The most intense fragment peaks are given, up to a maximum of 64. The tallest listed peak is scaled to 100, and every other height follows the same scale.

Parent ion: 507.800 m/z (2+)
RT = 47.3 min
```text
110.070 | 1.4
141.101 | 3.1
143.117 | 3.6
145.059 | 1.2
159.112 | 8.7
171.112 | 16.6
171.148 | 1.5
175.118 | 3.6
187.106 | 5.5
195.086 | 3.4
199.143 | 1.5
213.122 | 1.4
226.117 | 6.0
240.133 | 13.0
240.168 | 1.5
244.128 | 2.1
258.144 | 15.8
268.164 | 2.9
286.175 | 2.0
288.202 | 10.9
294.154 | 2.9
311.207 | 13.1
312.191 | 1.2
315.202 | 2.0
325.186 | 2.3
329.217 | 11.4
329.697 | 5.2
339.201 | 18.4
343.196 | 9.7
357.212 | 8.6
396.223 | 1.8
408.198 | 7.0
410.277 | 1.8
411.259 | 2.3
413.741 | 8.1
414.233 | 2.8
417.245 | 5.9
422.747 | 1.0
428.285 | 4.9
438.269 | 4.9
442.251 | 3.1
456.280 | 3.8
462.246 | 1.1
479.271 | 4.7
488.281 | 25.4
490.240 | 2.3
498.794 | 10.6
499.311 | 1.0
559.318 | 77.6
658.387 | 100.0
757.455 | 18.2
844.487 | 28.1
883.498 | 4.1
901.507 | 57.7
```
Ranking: {"IGSVVAAELR": "very strong"}
Molecular formula: C44H79N13O14
Monoisotopic mass: 1013.5869 Da
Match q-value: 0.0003
Measured neutral mass: 1013.585 Da
Stretches of unproven order: none
Peak identities: a2 (143.117), internal-GS (145.059), internal-SV-CO (159.112), b2 (171.112), internal-VV-CO (171.148), y1 (175.118), internal-SV (187.106), internal-VV (199.143), internal-GSV-H2O (226.117), b3-H2O (240.133), internal-GSV (244.128), b3 (258.144), internal-SVV-H2O (268.164), internal-SVV (286.175), y2 (288.202), a4 (329.217), y6 2+ (329.697), b4-H2O (339.201), internal-GSVV (343.196), b4 (357.212), y8-H2O 2+ (413.741), y8-NH3 2+ (414.233), y3 (417.245), y8 2+ (422.747), a5 (428.285), b5-H2O (438.269), y9-H2O 2+ (442.251), b5 (456.280), y4 (488.281), precursor-H2O 2+ (498.794), y5 (559.318), y6 (658.387), y7 (757.455), y8 (844.487), y9-H2O (883.498), y9 (901.507)

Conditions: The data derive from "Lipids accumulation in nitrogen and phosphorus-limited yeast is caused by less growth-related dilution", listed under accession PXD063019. Species in the dataset: Yarrowia lipolytica and Rhodotorula toruloides. Recorded for this sample: strain: IFO0880; material: cells; method: label-free data-dependent acquisition, Orbitrap Fusion Lumos. Cleavage enzyme: trypsin. Acquired with HCD fragmentation.